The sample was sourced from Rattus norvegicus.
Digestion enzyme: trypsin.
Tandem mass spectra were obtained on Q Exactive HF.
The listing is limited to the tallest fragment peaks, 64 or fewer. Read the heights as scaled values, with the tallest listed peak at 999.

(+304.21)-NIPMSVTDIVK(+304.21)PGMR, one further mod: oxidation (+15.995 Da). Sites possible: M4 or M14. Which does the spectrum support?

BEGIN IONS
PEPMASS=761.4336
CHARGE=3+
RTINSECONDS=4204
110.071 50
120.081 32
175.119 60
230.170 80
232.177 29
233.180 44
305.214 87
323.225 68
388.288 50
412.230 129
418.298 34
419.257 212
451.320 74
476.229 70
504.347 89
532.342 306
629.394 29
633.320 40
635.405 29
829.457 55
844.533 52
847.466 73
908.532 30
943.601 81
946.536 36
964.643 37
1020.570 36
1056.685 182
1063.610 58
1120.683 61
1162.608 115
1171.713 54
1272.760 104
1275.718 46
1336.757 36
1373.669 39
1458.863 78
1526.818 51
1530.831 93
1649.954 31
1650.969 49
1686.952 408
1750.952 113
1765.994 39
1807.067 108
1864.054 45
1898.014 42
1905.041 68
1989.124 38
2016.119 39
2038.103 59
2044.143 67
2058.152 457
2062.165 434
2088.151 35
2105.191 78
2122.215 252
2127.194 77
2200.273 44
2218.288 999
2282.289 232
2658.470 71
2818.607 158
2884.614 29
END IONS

A fit to b5 at 847.466, b8 at 1162.608 and b11 at 1807.067 is obtained with M14 and not with M4. The modification sits at M14, so the peptide is (+304.21)-NIPMSVTDIVK(+304.21)PGM(+15.99)R.

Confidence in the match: confident
Fragment annotation: 175.119 y1 | 476.229 y4 | 908.532 y5 | 1120.683 y7 | 1336.757 y9 | 1750.952 y13 | 419.257 b1 | 532.342 b2 | 629.394 b3 | 847.466 b5 | 946.536 b6 | 1162.608 b8 | 1807.067 b11 | 412.230 y4-64 | 844.533 y5-64 | 943.601 y6-64 | 1056.685 y7-64 | 1171.713 y8-64 | 1272.760 y9-64 | 1458.863 y11-64 | 1686.952 y13-64 | 829.457 b5-18 | 504.347 a2 | 2282.289 precursor | 305.214 whole tag